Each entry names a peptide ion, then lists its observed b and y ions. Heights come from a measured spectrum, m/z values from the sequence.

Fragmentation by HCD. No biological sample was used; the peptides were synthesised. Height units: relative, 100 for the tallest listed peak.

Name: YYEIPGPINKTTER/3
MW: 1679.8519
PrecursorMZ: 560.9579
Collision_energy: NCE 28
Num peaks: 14
175.119 2 y1
327.134 11 b2
456.177 13 b3
479.769 5 y8²⁺
506.257 2 y4
508.280 6 y9²⁺
556.807 100 y10²⁺
569.261 2 b4
613.349 13 y11²⁺
677.870 16 y12²⁺
748.395 3 y6
759.402 7 y13²⁺
1015.553 1 y9
1112.606 5 y10

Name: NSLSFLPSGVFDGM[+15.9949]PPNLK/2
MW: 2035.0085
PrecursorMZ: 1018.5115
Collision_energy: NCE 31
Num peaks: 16
147.113 2 y1
202.082 14 b2
315.166 21 b3
402.198 13 b4
549.267 5 b5
568.345 97 y5
662.351 5 b6
687.840 20 y13²⁺
744.382 4 y14²⁺
772.402 25 y7
887.429 5 y8
1034.498 15 y9
1190.587 5 y11
1277.620 5 y12
1374.672 100 y13
1487.756 11 y14

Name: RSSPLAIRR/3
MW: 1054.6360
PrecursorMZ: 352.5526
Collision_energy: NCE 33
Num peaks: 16
175.119 64 y1
214.616 2 b4²⁺
222.656 2 y3²⁺
244.140 4 b2
258.174 3 y4²⁺
331.172 100 b3
363.243 14 y6²⁺
406.759 9 y7²⁺
428.225 2 b4
441.269 6 b8²⁺
444.304 5 y3
450.275 38 y8²⁺
515.341 10 y4
541.309 13 b5
628.425 2 y5
725.430 6 b7

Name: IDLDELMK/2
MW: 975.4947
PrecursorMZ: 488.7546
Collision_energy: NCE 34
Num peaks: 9
147.113 14 y1
229.118 44 b2
278.153 33 y2
391.237 20 y3
520.280 23 y4
586.272 17 b5
635.307 27 y5
748.391 62 y6
863.418 100 y7

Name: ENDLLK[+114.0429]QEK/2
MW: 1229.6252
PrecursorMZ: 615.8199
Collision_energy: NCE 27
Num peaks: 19
147.113 14 y1
244.093 9 b2
276.155 12 y2
359.120 25 b3
380.222 3 y5²⁺
404.214 32 y3
436.764 9 y6²⁺
472.204 12 b4
494.277 8 y7²⁺
551.299 8 y8²⁺
585.288 6 b5
646.352 100 y4
759.436 89 y5
827.426 5 b6
872.520 26 y6
955.484 2 b7
987.547 37 y7
1084.527 3 b8
1101.590 2 y8

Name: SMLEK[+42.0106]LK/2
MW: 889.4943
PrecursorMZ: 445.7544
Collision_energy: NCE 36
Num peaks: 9
147.113 16 y1
219.080 36 b2
260.197 30 y2
332.164 2 b3
336.718 2 y5²⁺
430.302 63 y3
559.345 59 y4
672.429 100 y5
803.470 5 y6

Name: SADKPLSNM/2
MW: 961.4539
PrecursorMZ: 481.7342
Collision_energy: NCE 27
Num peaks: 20
150.058 47 y1
159.076 79 b2
264.101 33 y2
274.103 10 b3
306.671 2 b6²⁺
345.186 9 y6²⁺
350.187 2 b7²⁺
351.133 11 y3
402.198 25 b4
402.700 7 y7²⁺
407.209 7 b8²⁺
464.217 7 y4
499.251 25 b5
561.270 40 y5
612.335 51 b6
689.365 100 y6
699.367 32 b7
804.392 71 y7
813.410 27 b8
875.429 7 y8